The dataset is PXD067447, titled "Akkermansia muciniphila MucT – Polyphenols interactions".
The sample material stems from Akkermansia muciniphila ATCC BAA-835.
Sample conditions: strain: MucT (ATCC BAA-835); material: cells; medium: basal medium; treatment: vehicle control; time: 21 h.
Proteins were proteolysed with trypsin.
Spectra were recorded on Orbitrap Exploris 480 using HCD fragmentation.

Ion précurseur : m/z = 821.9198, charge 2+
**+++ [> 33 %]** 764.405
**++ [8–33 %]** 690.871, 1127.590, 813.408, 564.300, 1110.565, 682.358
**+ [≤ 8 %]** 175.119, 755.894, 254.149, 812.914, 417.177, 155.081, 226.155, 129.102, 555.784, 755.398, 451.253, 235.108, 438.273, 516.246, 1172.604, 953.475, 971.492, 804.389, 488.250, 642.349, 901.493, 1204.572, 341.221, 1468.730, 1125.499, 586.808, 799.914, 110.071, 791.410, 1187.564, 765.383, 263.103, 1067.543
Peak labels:
mz,ion
175.12,y1
901.49,y8
451.25,y8^2
1127.59,y10
564.30,y10^2
642.35,y12^2
690.87,y13^2
764.41,y14^2
263.10,b2
417.18,b4
516.25,b5
1468.73,b14
1110.57,y10-NH3
555.78,y10-NH3^2
682.36,y13-NH3^2
755.40,y14-H2O^2
755.89,y14-NH3^2
235.11,a2
488.25,a5
812.91,prec-H2O^2
813.41,prec-NH3^2
155.08,internal PG
254.15,internal PGV
Best hit: DFPGVPENGAQTVRR [confident]
Mods: none
Elemental formula: C70H111N23O23
Protein: Peptidase M60 domain-containing protein (Amuc_1514, B2ULE8)
Location: 254-268
Organism: Akkermansia muciniphila